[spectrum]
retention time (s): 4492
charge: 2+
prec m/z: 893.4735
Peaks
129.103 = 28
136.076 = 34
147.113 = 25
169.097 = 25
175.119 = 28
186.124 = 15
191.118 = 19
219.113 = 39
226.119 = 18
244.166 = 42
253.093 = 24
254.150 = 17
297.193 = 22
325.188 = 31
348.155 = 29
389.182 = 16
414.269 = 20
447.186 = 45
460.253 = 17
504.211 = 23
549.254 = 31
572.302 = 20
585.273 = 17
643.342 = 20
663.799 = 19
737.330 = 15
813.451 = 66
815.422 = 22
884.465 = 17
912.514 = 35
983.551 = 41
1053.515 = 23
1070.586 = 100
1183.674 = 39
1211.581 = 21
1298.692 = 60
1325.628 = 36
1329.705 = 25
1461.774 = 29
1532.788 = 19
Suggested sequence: VGPAYDISAVGLAAEQPK
ID confidence: high
Modifications: none | Precursor mass error: +0.9 ppm | Matched intensity: 67% | Backbone bonds with an ion: 13 of 17 | Source protein: Cytochrome c domain-containing protein (F7D13_10705, A0ABX6EJY8) | Residues: 527-544 | Neutral mass: 1784.932 Da | Residues whose order the peaks leave open: V1-G2, G11-L12, A14-Q16
Ions assigned:
mz,ion
1070.586,y(11)
813.451,y(8)
1298.692,y(13)
447.186,int PAYD
244.166,y(2)
983.551,y(10)
1183.674,y(12)
912.514,y(9)
136.076,immonium Y
325.188,b(4)
1461.774,y(14)
129.103,a(2)
147.113,y(1)
169.097,int PA
297.193,a(4)
815.422,y(16)(2+)
572.302,y(5)
643.342,y(6)
1532.788,y(15)
226.119,int QP
585.273,b(6)-18
254.150,b(3)
884.465,prec-18(2+)
389.182,int GPAY

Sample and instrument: Origin (species): Methylocystis hydrogenophila. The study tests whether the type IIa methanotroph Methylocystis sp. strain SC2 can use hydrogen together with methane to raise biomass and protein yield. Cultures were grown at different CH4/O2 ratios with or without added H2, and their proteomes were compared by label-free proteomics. Sample details: strain: SC2; material: cells. Proteolytic enzyme: trypsin. Spectrometer: Q Exactive.